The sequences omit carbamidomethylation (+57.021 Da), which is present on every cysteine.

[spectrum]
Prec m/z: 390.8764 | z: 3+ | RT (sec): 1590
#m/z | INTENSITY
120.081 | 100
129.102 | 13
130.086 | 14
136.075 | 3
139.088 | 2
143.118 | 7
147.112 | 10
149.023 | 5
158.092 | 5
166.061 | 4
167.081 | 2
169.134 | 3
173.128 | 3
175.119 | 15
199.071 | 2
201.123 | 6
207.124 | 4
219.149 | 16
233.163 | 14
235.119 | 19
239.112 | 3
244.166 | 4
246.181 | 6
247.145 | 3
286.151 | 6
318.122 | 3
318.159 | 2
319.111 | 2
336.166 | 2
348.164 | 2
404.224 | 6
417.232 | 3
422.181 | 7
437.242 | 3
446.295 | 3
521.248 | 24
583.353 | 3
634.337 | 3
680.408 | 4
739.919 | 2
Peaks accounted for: y1+ at 147.112, y2+ at 246.181, y3++ at 173.128, y4+ at 446.295, y5+ at 583.353, y6+ at 680.408, b2+ at 247.145, y1-H2O+ at 129.102, y1-NH3+ at 130.086, a2+ at 219.149, TV internal at 201.123, PH-CO internal at 207.124, PH internal at 235.119, HT internal at 239.112, PHT internal at 336.166, imm. F at 120.081
Peptide call: FVEDPHTVVK
Certainty: 99%
Could also be: none
Modifications: none
Monoisotopic mass: 1169.6081 Da
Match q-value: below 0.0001
Protein: Transcription accessory protein (tex, B4EZJ1)
Taxon: Proteus mirabilis
Stretches of unproven order: F1-V2, E3-D4

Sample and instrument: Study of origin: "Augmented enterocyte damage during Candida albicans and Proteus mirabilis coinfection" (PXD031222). Species listed for the study: Candida albicans and Proteus mirabilis HI4320. Sample details: strain: HI4320; medium: KBM cell culture medium; treatment: none (unconditioned medium); time: 5 h. The proteins underwent trypsin digestion. Tandem mass spectra were obtained on Q Exactive HF.